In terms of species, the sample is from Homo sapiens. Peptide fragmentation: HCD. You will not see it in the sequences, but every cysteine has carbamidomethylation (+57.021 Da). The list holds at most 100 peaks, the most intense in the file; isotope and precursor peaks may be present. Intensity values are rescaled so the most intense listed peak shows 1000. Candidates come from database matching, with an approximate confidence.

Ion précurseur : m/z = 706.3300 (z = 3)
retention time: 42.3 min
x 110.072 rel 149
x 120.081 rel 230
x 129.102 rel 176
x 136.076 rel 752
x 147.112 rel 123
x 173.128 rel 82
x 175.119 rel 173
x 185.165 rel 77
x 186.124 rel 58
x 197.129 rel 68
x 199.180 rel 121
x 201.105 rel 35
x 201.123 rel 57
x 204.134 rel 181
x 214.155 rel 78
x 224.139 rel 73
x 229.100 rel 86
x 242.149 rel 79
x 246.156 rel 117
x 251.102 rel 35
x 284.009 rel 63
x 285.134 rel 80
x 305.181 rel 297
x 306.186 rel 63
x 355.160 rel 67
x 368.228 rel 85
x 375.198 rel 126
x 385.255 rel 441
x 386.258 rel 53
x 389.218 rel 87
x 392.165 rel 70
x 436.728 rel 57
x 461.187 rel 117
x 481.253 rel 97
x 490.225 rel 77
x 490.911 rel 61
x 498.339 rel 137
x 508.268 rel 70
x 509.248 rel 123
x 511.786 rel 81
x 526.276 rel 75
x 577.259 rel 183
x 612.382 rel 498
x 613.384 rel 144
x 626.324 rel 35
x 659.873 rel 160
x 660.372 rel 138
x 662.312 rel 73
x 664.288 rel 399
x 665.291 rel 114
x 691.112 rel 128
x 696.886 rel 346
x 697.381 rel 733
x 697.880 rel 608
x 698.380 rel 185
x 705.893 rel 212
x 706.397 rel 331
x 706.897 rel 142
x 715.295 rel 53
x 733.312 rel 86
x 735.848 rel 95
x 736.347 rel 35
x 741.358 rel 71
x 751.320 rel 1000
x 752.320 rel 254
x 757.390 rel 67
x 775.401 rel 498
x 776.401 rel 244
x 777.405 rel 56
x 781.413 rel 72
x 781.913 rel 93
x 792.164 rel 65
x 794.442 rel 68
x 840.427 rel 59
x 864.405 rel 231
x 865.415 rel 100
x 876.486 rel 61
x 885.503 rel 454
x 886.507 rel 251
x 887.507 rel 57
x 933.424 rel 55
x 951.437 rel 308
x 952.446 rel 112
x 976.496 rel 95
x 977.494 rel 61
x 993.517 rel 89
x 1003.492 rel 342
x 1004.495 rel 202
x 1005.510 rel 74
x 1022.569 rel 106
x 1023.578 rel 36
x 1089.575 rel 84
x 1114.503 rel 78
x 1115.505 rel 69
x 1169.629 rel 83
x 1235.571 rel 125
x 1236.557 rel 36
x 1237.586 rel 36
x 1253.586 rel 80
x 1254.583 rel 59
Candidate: KFQEELPMYSLSSSDEAR
Conf.: 0.99
Modified residues: none; Chemical formula: C91H141N23O33S; Explained intensity: 43%; Bonds covered: 13 of 17; Protein: Ubiquitin-conjugating enzyme E2 variant 3 (UEVLD, Q8IX04); Measured neutral mass: 2115.968 Da; Residues the ladder does not order: K1-E5
Peaks accounted for:
ion	m/z
y7	751.32
Imm-Y	136.08
b6	775.40
y6	664.29
b8	1003.49
y9	951.44
y7 13C	752.32
b6 13C	776.40
y8	864.41
Imm-F	120.08
b8 13C	1004.50
y5	577.26
y1	175.12
y3	375.20
b10-H2O	1235.57
y2	246.16
y6 13C	665.29
y9 13C	952.45
y8 13C	865.42
y7-H2O	733.31
PM internal	229.10
SL-CO internal	173.13
b10	1253.59
y10	1114.50
y4	490.23
b5	662.31
PMY internal	392.17
y10 13C	1115.51
b6-H2O	757.39
b10 13C	1254.58
SL internal	201.12
b7++	436.73
b6 13C2	777.41
y9-H2O	933.42
b10-NH3	1236.56
PM-CO internal	201.11
YS internal	251.10